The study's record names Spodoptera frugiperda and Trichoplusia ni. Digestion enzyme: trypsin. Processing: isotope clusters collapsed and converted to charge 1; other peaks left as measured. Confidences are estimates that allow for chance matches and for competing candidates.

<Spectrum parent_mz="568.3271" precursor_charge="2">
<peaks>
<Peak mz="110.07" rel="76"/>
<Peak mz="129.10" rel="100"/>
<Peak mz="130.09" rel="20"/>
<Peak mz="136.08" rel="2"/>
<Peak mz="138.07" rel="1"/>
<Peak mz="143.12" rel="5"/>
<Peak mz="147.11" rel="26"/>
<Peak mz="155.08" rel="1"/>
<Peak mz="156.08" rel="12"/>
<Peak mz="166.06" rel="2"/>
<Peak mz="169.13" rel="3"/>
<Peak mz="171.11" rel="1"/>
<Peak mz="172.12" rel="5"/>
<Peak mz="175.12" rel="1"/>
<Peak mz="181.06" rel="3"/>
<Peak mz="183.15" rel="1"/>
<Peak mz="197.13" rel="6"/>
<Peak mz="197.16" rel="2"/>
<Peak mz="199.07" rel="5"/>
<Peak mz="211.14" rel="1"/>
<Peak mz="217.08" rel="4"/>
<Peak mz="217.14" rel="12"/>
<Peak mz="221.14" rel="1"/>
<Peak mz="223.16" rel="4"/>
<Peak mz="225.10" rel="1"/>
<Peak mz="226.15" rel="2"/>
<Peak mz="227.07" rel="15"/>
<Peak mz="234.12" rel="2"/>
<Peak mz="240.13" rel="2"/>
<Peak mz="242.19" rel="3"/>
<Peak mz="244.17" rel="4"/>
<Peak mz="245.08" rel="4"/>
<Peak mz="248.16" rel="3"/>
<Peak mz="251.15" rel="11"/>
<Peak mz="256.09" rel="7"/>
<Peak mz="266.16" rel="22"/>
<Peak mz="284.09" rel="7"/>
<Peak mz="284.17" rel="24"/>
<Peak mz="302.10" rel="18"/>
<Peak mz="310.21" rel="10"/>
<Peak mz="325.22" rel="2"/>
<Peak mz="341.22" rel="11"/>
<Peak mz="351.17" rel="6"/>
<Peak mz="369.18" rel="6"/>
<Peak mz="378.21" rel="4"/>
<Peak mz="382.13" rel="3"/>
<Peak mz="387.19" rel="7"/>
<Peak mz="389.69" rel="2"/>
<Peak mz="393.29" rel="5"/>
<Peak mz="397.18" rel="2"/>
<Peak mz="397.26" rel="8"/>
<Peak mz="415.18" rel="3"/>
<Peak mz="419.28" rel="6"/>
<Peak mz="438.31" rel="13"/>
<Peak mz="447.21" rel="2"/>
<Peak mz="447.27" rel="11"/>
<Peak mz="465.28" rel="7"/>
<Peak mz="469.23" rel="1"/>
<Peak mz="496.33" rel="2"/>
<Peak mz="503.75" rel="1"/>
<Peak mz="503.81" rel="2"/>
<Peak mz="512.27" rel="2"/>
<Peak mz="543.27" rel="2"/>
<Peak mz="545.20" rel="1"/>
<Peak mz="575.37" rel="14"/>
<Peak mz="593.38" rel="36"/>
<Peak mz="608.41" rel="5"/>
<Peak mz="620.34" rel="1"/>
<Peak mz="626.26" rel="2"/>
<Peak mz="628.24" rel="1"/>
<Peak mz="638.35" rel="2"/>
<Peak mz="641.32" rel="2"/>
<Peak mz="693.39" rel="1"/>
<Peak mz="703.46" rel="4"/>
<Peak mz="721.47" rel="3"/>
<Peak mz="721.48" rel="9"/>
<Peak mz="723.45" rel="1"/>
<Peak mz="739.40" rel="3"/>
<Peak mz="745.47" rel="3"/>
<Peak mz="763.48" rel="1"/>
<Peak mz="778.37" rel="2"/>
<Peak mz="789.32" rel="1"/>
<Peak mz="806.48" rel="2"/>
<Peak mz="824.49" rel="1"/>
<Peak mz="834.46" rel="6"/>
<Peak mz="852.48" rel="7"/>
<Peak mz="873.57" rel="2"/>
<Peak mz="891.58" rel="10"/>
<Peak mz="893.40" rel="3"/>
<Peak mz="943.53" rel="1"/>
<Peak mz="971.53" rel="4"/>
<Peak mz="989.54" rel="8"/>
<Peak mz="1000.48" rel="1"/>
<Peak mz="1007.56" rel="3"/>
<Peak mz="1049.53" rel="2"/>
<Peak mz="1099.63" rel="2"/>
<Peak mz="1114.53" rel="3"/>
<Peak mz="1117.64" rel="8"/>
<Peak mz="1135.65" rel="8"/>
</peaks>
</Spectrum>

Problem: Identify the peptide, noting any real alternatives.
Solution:
  EDGLKPVLHK (99%)

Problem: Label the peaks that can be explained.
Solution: 110.07 -> immonium H, 129.10 -> y1-H2O, 130.09 -> y1-NH3, 143.12 -> internal-GL-CO, 147.11 -> y1, 169.13 -> internal-PV-CO, 171.11 -> internal-GL, 197.13 -> internal-PV, 217.08 -> a2, 223.16 -> internal-LH-CO, 226.15 -> internal-KP, 227.07 -> b2-H2O, 242.19 -> internal-LK, 245.08 -> b2, 251.15 -> internal-LH, 266.16 -> y2-H2O, 284.09 -> b3-H2O, 284.17 -> y2, 302.10 -> b3, 310.21 -> internal-PVL, 325.22 -> internal-KPV, 387.19 -> a4, 397.18 -> b4-H2O, 397.26 -> y3, 415.18 -> b4, 438.31 -> internal-LKPV, 447.27 -> internal-PVLH, 496.33 -> y4, 503.81 -> y9++, 543.27 -> b5, 593.38 -> y5, 721.47 -> y6, 739.40 -> b7, 824.49 -> a8, 852.48 -> b8, 891.58 -> y8, 971.53 -> b9-H2O, 989.54 -> b9, 1135.65 -> prec

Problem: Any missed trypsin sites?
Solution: Count: 0.

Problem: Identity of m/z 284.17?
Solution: Ion: y2. m/z: 284.17. Corresponds to the last 2 residues (HK), charge 1+.

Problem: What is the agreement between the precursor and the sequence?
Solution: The calculated m/z equals 568.3271; accordingly, the error equals -0.1 ppm.

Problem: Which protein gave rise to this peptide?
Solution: Acyl-coenzyme A oxidase (LOC118266912, A0A9R0D114, Spodoptera frugiperda), residues 579 to 588; number of other genes with the same peptide: 1.